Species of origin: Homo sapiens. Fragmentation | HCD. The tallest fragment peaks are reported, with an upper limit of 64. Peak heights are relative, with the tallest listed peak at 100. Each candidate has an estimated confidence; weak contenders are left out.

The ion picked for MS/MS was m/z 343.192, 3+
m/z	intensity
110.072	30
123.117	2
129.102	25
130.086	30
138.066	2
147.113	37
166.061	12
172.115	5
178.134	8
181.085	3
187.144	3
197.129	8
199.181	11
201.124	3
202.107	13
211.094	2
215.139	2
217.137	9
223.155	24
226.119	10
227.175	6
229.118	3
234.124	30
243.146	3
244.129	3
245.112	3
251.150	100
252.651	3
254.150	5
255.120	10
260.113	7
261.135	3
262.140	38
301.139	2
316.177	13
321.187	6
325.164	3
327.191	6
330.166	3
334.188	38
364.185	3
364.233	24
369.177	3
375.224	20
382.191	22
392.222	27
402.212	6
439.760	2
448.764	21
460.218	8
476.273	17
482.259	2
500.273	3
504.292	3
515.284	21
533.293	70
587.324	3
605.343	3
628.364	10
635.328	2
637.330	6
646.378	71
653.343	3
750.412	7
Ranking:
* MLHIGTLDK 0.99
Elemental formula: C45H78N12O13S | Intensity explained: 72% | Bonds covered: 8 of 8 | Protein: Proline-serine-threonine phosphatase-interacting protein 2 (PSTPIP2, Q9H939) | Position in protein: 192-200 | Taxon: Homo sapiens | Measured neutral mass: 1026.554 Da
Matched peaks:
110.072	30	imm. H
123.117	2	?
129.102	25	y1-H2O
130.086	30	y1-NH3
138.066	2	?
147.113	37	y1
166.061	12	?
172.115	5	?
178.134	8	?
181.085	3	?
187.144	3	int TL-CO
197.129	8	int TL-H2O
199.181	11	?
201.124	3	int LD-CO
202.107	13	?
211.094	2	?
215.139	2	int TL
217.137	9	a2
223.155	24	int LH-CO
226.119	10	?
227.175	6	?
229.118	3	int LD
234.124	30	?
243.146	3	?
244.129	3	y2-H2O
245.112	3	y2-NH3
251.150	100	int LH
252.651	3	?
254.150	5	?
255.120	10	?
260.113	7	?
261.135	3	?
262.140	38	y2
301.139	2	?
316.177	13	?
321.187	6	?
325.164	3	?
327.191	6	?
330.166	3	int TLD
334.188	38	?
364.185	3	b3-H2O
364.233	24	int LHI
369.177	3	?
375.224	20	y3
382.191	22	b3
392.222	27	y7^2+
402.212	6	?
439.760	2	y8-H2O^2+
448.764	21	y8^2+
460.218	8	?
476.273	17	y4
482.259	2	?
500.273	3	?
504.292	3	?
515.284	21	y5-H2O
533.293	70	y5
587.324	3	?
605.343	3	?
628.364	10	y6-H2O
635.328	2	b6-H2O
637.330	6	?
646.378	71	y6
653.343	3	b6
750.412	7	?